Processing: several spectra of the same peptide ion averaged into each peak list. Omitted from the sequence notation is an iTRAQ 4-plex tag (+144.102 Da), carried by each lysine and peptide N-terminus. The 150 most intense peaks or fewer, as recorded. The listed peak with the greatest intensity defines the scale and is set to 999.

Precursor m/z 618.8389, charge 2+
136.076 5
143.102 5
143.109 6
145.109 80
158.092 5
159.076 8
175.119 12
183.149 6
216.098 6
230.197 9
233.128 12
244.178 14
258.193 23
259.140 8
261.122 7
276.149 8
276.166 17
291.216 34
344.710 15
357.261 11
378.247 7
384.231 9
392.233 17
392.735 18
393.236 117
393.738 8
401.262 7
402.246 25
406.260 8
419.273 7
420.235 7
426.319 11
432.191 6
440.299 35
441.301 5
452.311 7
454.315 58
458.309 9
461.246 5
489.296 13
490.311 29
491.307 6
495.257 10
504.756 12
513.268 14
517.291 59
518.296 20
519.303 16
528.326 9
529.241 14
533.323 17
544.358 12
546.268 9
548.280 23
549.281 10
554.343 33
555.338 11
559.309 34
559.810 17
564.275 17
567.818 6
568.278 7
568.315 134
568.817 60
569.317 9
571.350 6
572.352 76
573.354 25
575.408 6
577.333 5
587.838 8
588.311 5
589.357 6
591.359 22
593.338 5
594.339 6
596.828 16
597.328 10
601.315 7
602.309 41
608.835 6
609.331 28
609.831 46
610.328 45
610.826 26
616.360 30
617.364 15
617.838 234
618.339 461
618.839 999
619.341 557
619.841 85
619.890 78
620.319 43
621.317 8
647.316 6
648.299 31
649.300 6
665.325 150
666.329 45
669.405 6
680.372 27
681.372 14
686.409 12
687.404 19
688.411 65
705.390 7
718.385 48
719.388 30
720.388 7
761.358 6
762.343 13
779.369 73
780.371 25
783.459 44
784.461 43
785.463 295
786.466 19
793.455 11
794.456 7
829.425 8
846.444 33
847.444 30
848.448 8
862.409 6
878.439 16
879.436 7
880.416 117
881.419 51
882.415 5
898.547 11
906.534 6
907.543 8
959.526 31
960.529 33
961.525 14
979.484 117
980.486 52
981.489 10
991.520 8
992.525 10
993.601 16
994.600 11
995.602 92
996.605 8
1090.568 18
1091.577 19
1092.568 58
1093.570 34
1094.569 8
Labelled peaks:
y2: 276.166
y4: 568.278
y5: 665.325
y6: 779.369
y7: 880.416
y8: 979.484
b1: 258.193
b2: 357.261
b3: 458.309
b4: 572.352
b5: 669.405
b8 2+: 559.309
y2-NH3: 259.140
y5-H2O: 647.316
y5-NH3: 648.299
y6-H2O: 761.358
y6-NH3: 762.343
y7-H2O: 862.409
b3-H2O: 440.299
b4-H2O: 554.343
a1: 230.197
a4: 544.358
precursor-H2O 2+: 609.831
precursor 2+: 618.839
int. PYER: 546.268
Imm-Y: 136.076
whole tag: 145.109
b3-H2O isotope: 441.301
b4-H2O isotope: 555.338
b8 2+ isotope: 559.810
b4 isotope: 573.354
precursor-H2O 2+ isotope: 610.328
precursor-H2O 2+ 2nd isotope: 610.826
precursor 2+ isotope: 619.341
precursor 2+ 2nd isotope: 619.841
y5-NH3 isotope: 649.300
y5 isotope: 666.329
y6 isotope: 780.371
y7 isotope: 881.419
y7 2nd isotope: 882.415
y8 isotope: 980.486
y8 2nd isotope: 981.489
Proposed peptide: IVTNPYERT
Confidence in the match: 99%
Formula: C52[13C]3H89N14[15N]O17 | Intensity explained: 48% | Cleavages seen: 7 of 8 | Order taken from the database: Y6-E7

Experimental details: The material is from Plasmodium falciparum. Which fragmentation method? HCD.